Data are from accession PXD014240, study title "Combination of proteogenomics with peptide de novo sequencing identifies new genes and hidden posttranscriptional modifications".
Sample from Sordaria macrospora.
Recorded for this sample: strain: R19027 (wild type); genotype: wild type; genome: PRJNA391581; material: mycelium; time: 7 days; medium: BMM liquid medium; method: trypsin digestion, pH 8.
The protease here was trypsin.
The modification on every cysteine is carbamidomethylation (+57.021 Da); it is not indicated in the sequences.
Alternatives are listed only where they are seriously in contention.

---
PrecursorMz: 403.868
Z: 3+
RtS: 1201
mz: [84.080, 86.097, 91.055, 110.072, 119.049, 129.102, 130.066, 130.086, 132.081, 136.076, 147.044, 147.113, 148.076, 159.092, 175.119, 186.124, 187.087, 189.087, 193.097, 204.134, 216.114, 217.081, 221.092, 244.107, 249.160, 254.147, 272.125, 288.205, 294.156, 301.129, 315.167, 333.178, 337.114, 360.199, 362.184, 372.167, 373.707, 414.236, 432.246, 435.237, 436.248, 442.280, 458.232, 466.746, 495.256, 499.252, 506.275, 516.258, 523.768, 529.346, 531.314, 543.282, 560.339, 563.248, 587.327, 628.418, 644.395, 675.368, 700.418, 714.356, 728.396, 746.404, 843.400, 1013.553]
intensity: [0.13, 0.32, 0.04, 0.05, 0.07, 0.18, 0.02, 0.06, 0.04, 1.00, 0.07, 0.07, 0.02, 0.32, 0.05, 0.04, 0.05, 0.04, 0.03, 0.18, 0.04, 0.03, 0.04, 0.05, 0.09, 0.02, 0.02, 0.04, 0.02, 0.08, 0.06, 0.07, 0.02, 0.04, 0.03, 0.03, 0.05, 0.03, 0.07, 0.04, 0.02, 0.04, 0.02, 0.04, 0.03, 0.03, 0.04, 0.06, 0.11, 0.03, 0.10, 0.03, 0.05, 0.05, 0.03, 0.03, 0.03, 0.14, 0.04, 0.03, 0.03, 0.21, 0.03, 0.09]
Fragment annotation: 84.080 [imm(K-NH3)], 129.102 [y1-H2O], 130.086 [y1-NH3], 136.076 [imm(Y)], 147.113 [y1], 159.092 [imm(W)], 186.124 [y2-H2O], 193.097 [a2], 204.134 [y2], 216.114 [int. GW-CO], 221.092 [b2], 244.107 [int. GW], 301.129 [int. GGW], 315.167 [y3-H2O], 333.178 [y3], 372.167 [int. GGWA], 373.707 [y7^2+], 414.236 [y4-H2O], 432.246 [y4], 458.232 [y8-NH3^2+], 466.746 [y8^2+], 495.256 [y9^2+], 523.768 [y10^2+], 560.339 [y5], 675.368 [y6], 728.396 [y7-H2O], 746.404 [y7]
Top candidate: YGGWADKVEGK, 99%
Molecular formula: C55H80N14O17; Theoretical neutral mass: 1208.5826 Da; Share of listed intensity explained: 63%; Cleavages seen: 10 of 10; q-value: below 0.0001; Precursor neutral mass: 1208.582 Da